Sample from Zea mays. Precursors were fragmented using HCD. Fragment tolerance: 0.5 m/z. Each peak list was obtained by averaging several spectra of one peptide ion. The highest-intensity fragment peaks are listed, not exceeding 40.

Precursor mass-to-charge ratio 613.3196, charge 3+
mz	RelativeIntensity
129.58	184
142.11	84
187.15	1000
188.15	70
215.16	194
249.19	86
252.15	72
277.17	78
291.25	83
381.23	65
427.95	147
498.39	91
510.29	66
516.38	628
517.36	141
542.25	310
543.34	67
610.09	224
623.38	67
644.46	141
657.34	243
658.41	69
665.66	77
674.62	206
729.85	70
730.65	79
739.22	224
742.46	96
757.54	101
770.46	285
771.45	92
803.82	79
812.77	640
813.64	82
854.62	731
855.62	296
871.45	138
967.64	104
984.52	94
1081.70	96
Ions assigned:
y3 +GSK: 291.25
y5 +PQ: 516.38
y6 +K: 644.46
y7 +L: 757.54
y8 +P: 854.62
y8++: 427.95
y9 +I: 967.64
y10 +N: 1081.70
y11++ +H: 610.09
y12++ +E: 674.62
y13++ +E: 739.22
y14++ +F: 812.77
y14+++: 542.25
b2 +DV: 215.16
b7: 871.45
b8 +I: 984.52
y5-H2O: 498.39
y12-H2O++: 665.66
a2: 187.15
y5 13C: 517.36
y8 13C: 855.62
Matches: {"DVFEEHNIPLKPQGSK": "99%"}
Chemical formula: C82H128N22O26
Theoretical neutral mass: 1836.9370 Da
Share of listed intensity explained: 75%